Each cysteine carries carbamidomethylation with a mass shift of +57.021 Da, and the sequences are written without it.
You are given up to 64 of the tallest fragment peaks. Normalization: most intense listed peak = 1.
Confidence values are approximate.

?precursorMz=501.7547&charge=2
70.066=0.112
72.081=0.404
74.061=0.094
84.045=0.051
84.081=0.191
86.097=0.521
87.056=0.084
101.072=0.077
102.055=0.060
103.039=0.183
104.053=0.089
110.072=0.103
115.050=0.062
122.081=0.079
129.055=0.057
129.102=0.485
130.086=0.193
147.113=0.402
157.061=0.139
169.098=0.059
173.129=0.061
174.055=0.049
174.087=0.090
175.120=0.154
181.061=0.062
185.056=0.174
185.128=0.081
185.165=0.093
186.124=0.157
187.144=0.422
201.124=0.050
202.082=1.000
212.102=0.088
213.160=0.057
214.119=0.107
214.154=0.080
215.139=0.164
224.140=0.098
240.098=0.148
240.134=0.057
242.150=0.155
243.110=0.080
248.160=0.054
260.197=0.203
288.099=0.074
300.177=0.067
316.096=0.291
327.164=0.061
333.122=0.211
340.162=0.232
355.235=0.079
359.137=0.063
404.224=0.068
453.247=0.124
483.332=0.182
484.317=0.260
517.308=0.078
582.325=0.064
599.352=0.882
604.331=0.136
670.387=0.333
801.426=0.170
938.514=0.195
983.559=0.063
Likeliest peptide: SNMAPNQLK
Reliability: very high
PTMs: none
Theoretical neutral mass: 1001.4964 Da
Share of listed intensity explained: 60%
Bond coverage: 5 of 8
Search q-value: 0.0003
Protein match: Polyamine transporter 3 (TPO3, Q06451)
Location: 38-46
Species: Saccharomyces cerevisiae
Annotation: imm P 70.07; imm Q-NH3 84.05; imm K-NH3 84.08; imm L/I 86.10; imm N 87.06; imm Q 101.07; imm M 104.05; y1-H2O 129.10; y1-NH3 130.09; y1 147.11; AP internal 169.10; a2 174.09; b2-NH3 185.06; b2 202.08; PN internal 212.10; QL-CO internal 214.15; QL internal 242.15; NQ internal 243.11; y2 260.20; y5^2 300.18; b3-NH3 316.10; b3 333.12; PNQ internal 340.16; PNQL internal 453.25; y5-NH3 582.33; y5 599.35; y6 670.39; y7 801.43

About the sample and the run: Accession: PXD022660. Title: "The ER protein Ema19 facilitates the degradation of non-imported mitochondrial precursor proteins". The study's record names Chlamydomonas reinhardtii and Saccharomyces cerevisiae. Experimental condition: material: cell lysate; medium: full medium with 2% glucose; extract: GFP-Trap co-immunoprecipitation, on-bead tryptic digest. Cleavage enzyme: trypsin. The data come from Q Exactive HF. Peaks come from MaxQuant's processed lists, in which most multiply charged fragments are given as 1+.